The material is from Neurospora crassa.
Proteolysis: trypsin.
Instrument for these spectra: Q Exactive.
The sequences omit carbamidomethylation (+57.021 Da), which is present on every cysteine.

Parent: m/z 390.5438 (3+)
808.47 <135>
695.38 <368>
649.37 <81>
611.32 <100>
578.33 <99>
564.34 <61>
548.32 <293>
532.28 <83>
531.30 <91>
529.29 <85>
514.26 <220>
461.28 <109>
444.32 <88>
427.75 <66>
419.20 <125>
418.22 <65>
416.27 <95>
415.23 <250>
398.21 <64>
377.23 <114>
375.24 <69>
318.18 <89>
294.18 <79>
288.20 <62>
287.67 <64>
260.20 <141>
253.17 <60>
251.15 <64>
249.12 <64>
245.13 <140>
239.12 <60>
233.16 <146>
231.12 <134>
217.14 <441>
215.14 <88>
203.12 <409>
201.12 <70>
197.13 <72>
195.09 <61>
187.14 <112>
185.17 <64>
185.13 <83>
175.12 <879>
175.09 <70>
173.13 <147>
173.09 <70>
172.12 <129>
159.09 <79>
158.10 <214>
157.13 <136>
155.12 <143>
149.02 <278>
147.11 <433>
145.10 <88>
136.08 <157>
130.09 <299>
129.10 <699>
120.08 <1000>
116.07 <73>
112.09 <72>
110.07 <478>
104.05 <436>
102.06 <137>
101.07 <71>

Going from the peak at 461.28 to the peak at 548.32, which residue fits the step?
They sit 87.04 apart, and that matches serine (S) (residue mass 87.03).

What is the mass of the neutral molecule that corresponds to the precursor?
Applying (m/z − 1.00728) × 3 yields 1168.610 Da.

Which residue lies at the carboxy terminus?
Arginine, symbol R.

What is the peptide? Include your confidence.
MVMLFSGTKR
Confidence in the match: confident, 99%

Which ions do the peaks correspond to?
104.05 M immonium
112.09 R-NH3 immonium
120.08 F immonium
175.12 y1
203.12 a2
231.12 b2
461.28 y4
548.32 y5
695.38 y6
808.47 y7

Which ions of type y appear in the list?
y1, y4, y5, y6 and y7.